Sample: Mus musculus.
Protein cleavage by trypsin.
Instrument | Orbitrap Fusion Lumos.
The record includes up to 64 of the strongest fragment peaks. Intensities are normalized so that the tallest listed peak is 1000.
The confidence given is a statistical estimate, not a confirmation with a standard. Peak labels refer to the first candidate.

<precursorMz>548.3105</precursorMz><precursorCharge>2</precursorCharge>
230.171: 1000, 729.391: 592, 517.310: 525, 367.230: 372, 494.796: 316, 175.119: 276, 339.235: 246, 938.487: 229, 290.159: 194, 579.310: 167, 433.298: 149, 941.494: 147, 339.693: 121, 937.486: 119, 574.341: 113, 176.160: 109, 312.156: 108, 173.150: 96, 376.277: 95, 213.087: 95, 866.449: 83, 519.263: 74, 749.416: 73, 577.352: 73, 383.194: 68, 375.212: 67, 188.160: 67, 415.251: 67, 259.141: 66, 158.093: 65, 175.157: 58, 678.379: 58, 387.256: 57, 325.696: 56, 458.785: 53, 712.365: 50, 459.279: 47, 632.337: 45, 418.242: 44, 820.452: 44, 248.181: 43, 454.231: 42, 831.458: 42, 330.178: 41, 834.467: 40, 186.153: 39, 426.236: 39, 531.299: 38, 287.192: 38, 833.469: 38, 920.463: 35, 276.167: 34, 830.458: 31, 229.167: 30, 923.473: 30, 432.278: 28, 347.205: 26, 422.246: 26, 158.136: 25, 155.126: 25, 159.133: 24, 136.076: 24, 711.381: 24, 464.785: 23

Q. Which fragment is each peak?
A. 175.119 = y1 +R | 276.167 = y2 +T | 347.205 = y3 +A | 418.242 = y4 +A | 517.310 = y5 +V | 632.337 = y6 +D | 729.391 = y7 +P | 367.230 = b1 +[TMT6plex]-H | 579.310 = b3 +PD | 678.379 = b4 +V | 339.693 = b4^2 | 749.416 = b5 +A | 375.212 = b5^2 | 820.452 = b6 +A | 158.093 = y1-NH3 | 259.141 = y2-NH3 | 330.178 = y3-NH3 | 711.381 = y7-H2O | 712.365 = y7-NH3 | 339.235 = a1 | 213.087 = internal-PD | 312.156 = internal-PDV | 383.194 = internal-PDVA | 454.231 = internal-PDVAA | 230.171 = cleaved tag

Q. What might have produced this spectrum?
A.
  [TMT6plex]-HPDVAATR: 99%

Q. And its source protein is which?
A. Catenin alpha-2 (Ctnna2, Q61301), residues 230 to 237.

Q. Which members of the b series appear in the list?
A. b1, b3, b4, b5 and b6.

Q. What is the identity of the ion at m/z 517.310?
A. The ion at m/z 517.310 is y5, corresponding to the last 5 residues (VAATR), charge 1+.